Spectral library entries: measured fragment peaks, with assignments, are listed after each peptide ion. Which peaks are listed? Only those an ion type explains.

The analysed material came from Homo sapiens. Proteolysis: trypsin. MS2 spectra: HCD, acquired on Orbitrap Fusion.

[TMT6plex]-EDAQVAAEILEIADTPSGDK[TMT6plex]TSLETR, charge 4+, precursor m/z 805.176
143.081 ... 0.149 <internal AA>
175.119 ... 0.251 <y1>
199.179 ... 0.084 <internal IL-CO>
201.086 ... 0.271 <internal AE>
215.138 ... 0.190 <internal EI-CO>
227.175 ... 0.086 <internal IL>
230.169 ... 0.337 <cleaved tag>
243.133 ... 0.280 <internal EI>
272.123 ... 0.171 <internal AAE>
276.166 ... 0.385 <y2>
356.218 ... 0.086 <internal EIL>
474.238 ... 0.096 <b2>
532.319 ... 0.380 <y7²⁺>
545.274 ... 0.093 <b3>
673.334 ... 0.973 <b4>
710.383 ... 0.545 <y11²⁺>
751.904 ... 0.079 <y12-H2O²⁺>
760.908 ... 0.745 <y12²⁺>
772.401 ... 0.604 <b5>
809.912 ... 0.084 <y13-NH3²⁺>
818.421 ... 0.383 <y13²⁺>
843.439 ... 0.490 <b6>
853.940 ... 0.526 <y14²⁺>
886.485 ... 0.102 <a7>
901.483 ... 0.078 <y15-H2O²⁺>
910.486 ... 0.320 <y15²⁺>
914.475 ... 0.312 <b7>
966.005 ... 0.109 <y16-H2O²⁺>
975.000 ... 0.270 <y16²⁺>
1015.530 ... 0.068 <a8>
1031.546 ... 0.232 <y17²⁺>
1043.518 ... 1.000 <b8>
1063.633 ... 0.084 <y7>
1156.610 ... 0.165 <b9>
1419.758 ... 0.162 <y11>
Reliability: 99%

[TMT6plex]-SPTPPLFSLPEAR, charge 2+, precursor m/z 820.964
120.080 ... 0.204 <immonium F>
158.092 ... 0.060 <y1-NH3>
171.112 ... 0.044 <internal PT-CO>
175.118 ... 0.289 <y1>
183.149 ... 0.066 <internal PL-CO>
199.107 ... 0.056 <internal PT>
211.142 ... 0.051 <internal PL>
227.101 ... 0.065 <internal PE>
230.169 ... 1.000 <cleaved tag>
246.155 ... 0.256 <y2>
289.206 ... 0.248 <a1>
308.197 ... 0.057 <internal PPL>
317.201 ... 0.399 <b1>
472.246 ... 0.107 <y4>
487.307 ... 0.116 <a3>
515.299 ... 0.267 <b3>
542.293 ... 0.042 <internal PPLFS>
563.814 ... 0.118 <y10²⁺>
585.331 ... 0.046 <y5>
655.377 ... 0.064 <internal PPLFSL>
672.366 ... 0.060 <y6>
932.519 ... 0.045 <y8>
969.555 ... 0.042 <b7>
1029.572 ... 0.157 <y9>
1056.592 ... 0.065 <b8>
1109.600 ... 0.070 <y10-NH3>
1126.622 ... 0.323 <y10>
1227.672 ... 0.046 <y11>
1324.722 ... 0.375 <y12>
Reliability: 99%

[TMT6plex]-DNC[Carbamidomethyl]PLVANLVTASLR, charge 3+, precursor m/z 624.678
133.043 ... 0.059 <immonium C(cam)>
158.092 ... 0.052 <y1-NH3>
159.076 ... 0.030 <internal AS>
173.129 ... 0.041 <internal VT-CO>
175.118 ... 0.182 <y1>
183.112 ... 0.037 <internal VT-H2O>
183.149 ... 0.109 <internal PL-CO>
186.087 ... 0.136 <internal AN>
200.138 ... 0.067 <internal NL-CO>
201.123 ... 0.068 <internal VT>
211.143 ... 0.031 <internal PL>
228.133 ... 0.048 <internal NL>
230.169 ... 0.104 <cleaved tag>
271.176 ... 0.052 <y2-NH3>
299.171 ... 0.061 <internal ANL>
345.197 ... 0.041 <b1>
358.207 ... 0.059 <y3-NH3>
375.233 ... 0.038 <y3>
446.271 ... 0.084 <y4>
459.239 ... 0.124 <b2>
530.290 ... 0.033 <y5-NH3>
547.317 ... 0.370 <y5>
591.273 ... 0.164 <a3>
619.268 ... 1.000 <b3>
646.386 ... 0.386 <y6>
716.323 ... 0.076 <b4>
759.472 ... 0.104 <y7>
801.410 ... 0.163 <a5>
829.403 ... 0.476 <b5>
873.512 ... 0.176 <y8>
944.548 ... 0.250 <y9>
999.508 ... 0.065 <b7>
1026.596 ... 0.041 <y10-NH3>
1043.617 ... 0.099 <y10>
1113.547 ... 0.055 <b8>
Reliability: 99%

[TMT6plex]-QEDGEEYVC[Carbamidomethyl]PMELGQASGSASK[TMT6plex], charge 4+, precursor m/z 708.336
133.043 ... 0.081 <immonium C(cam)>
136.075 ... 0.443 <immonium Y>
230.169 ... 1.000 <cleaved tag>
330.235 ... 0.061 <a1>
358.142 ... 0.088 <internal PME>
376.274 ... 0.551 <y1>
463.306 ... 0.241 <y2>
518.173 ... 0.040 <internal C[Carbamidomethyl]PME>
534.343 ... 0.071 <y3>
602.294 ... 0.065 <b3>
678.396 ... 0.084 <y5>
765.428 ... 0.100 <y6>
788.354 ... 0.095 <b5>
836.470 ... 0.069 <y7>
917.402 ... 0.315 <b6>
1021.545 ... 0.049 <y9>
1080.464 ... 0.164 <b7>
1179.539 ... 0.073 <b8>
Reliability: 99%

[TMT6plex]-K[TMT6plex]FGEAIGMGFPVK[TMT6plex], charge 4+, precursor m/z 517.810
120.080 ... 1.000 <immonium F>
161.073 ... 0.026 <internal GM-CO>
169.133 ... 0.183 <internal PV-CO>
189.068 ... 0.029 <internal GM>
197.130 ... 0.037 <internal PV>
230.169 ... 0.155 <cleaved tag>
286.701 ... 0.175 <y3²⁺>
376.275 ... 0.514 <y1>
460.783 ... 0.228 <b4²⁺>
475.344 ... 0.299 <y2>
496.302 ... 0.356 <b5²⁺>
552.844 ... 0.195 <b6²⁺>
572.395 ... 0.474 <y3>
581.353 ... 0.590 <b7²⁺>
646.874 ... 0.093 <b8²⁺>
647.373 ... 0.096 <b8²⁺+i>
675.384 ... 0.270 <b9²⁺>
920.565 ... 0.043 <b4>
1161.693 ... 0.043 <b7>
Reliability: 99%

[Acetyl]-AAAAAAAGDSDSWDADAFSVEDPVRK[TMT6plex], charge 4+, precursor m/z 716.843
120.080 ... 0.613 <immonium F>
143.081 ... 0.214 <internal AA>
159.091 ... 0.431 <immonium W>
185.091 ... 0.830 <b2>
200.103 ... 0.104 <internal AAG>
214.118 ... 0.199 <internal AAA>
228.134 ... 0.127 <a3>
230.170 ... 0.980 <cleaved tag>
256.129 ... 1.000 <b3>
327.166 ... 0.806 <b4>
364.752 ... 0.921 <y4²⁺>
376.275 ... 0.546 <y1>
398.202 ... 0.477 <b5>
469.239 ... 0.175 <b6>
579.837 ... 0.260 <y8²⁺>
653.368 ... 0.297 <y9²⁺>
688.889 ... 0.342 <y10²⁺>
711.476 ... 0.110 <y4-NH3>
728.500 ... 0.266 <y4>
746.403 ... 0.250 <y11²⁺>
781.920 ... 0.317 <y12²⁺>
839.438 ... 0.366 <y13²⁺>
1158.664 ... 0.099 <y8>
Reliability: 99%